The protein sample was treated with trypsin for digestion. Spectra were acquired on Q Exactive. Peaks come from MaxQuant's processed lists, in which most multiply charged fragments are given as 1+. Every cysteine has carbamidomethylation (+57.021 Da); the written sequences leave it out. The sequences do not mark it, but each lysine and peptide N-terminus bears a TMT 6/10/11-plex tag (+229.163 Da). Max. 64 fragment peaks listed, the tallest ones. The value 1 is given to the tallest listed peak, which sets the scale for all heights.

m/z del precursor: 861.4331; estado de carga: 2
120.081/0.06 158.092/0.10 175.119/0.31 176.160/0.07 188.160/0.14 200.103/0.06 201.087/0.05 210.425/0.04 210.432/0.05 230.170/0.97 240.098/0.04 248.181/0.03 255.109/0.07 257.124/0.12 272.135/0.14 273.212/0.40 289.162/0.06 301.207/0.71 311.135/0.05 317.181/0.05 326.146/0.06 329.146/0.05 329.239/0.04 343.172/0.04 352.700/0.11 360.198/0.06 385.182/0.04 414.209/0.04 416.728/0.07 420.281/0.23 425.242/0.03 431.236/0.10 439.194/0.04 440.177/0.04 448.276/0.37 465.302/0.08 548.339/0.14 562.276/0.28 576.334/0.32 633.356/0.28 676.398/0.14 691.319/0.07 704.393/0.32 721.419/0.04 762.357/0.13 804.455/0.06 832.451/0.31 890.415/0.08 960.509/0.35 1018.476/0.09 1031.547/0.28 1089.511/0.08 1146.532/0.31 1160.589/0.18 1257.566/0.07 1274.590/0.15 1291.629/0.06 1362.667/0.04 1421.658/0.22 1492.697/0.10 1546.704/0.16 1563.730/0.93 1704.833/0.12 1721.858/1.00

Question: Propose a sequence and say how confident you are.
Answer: AFQGAQQAEMAANR (0.99)

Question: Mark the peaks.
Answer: y1 (175.119) | y2 (289.162) | y3 (360.198) | y4 (431.236) | y5 (562.276) | y6 (691.319) | y7 (762.357) | y8 (890.415) | y9 (1018.476) | y10 (1089.511) | y11 (1146.532) | y12 (1274.590) | y13 (1421.658) | b1 (301.207) | b2 (448.276) | b3 (576.334) | b4 (633.356) | b5 (704.393) | b6 (832.451) | b7 (960.509) | b8 (1031.547) | b9 (1160.589) | b10 (1291.629) | b11 (1362.667) | y1-NH3 (158.092) | y2-NH3 (272.135) | y3-NH3 (343.172) | y4-NH3 (414.209) | y12-NH3 (1257.566) | a1 (273.212) | a2 (420.281) | a3 (548.339) | a5 (676.398) | a6 (804.455) | p (1721.858) | int(AQ) (200.103) | int(AE) (201.087) | int(QQ) (257.124) | int(QAE-H2O) (311.135) | int(QAE) (329.146) | int(QGAQ) (385.182) | F immonium (120.081) | cleaved tag (230.170)

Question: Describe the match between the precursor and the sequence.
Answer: By calculation the m/z is 861.4332, which means an error of -0.1 ppm.

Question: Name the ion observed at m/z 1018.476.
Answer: For m/z 1018.476, the assignment is y9: the last 9 residues (QQAEMAANR), charge 1+.

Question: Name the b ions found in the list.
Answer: b1, b2, b3, b4, b5, b6, b7, b8, b9, b10 and b11.

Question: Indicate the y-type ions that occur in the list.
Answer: y1, y2, y3, y4, y5, y6, y7, y8, y9, y10, y11, y12 and y13.